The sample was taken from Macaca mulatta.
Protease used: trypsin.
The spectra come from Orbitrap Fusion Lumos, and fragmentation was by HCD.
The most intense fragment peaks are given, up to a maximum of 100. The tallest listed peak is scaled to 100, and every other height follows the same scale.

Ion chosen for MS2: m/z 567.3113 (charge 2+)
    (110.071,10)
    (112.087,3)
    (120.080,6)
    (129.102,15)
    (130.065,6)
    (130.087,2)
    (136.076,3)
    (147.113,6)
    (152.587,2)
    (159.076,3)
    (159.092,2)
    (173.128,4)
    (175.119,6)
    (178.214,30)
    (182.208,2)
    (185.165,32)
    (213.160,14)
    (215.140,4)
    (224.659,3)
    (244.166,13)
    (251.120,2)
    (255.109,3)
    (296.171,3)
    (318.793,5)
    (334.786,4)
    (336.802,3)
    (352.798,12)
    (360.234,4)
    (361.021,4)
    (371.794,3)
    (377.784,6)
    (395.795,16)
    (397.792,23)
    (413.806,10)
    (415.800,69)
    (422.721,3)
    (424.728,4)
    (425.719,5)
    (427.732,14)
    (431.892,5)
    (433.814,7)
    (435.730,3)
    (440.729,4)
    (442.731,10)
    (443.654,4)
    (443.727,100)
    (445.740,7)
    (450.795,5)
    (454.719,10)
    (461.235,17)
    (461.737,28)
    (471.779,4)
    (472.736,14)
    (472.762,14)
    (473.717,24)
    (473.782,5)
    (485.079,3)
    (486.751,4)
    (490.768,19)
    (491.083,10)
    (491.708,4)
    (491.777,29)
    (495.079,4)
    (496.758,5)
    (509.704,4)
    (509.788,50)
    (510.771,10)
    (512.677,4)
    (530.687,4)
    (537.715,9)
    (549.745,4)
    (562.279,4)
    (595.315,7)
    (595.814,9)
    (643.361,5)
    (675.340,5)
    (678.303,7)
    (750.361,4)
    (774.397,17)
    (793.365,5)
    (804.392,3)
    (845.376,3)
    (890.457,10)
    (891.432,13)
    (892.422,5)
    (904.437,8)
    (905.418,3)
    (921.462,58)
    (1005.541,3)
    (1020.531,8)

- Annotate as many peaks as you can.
  - 147.113: y1 +K
- 244.166: y2 +P
- 643.361: y5 +NRE
- 774.397: y6 +M
- 921.462: y7 +F
- 461.235: y7 2+
- 1020.531: y8 +V
- 510.771: y8 2+
- 213.160: b2 +IV
- 360.234: b3 +F
- 890.457: b7
- 445.740: b7 2+
- 129.102: y1-H2O
- 130.087: y1-NH3
- 904.437: y7-NH3
- 185.165: a2
- 112.087: immonium R-NH3
- 120.080: immonium F

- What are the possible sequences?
  IVFMNREPK 99%

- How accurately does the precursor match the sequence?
  Error +1.5 ppm vs. calculated m/z 567.3104.

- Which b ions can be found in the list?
  b2, b3 and b7.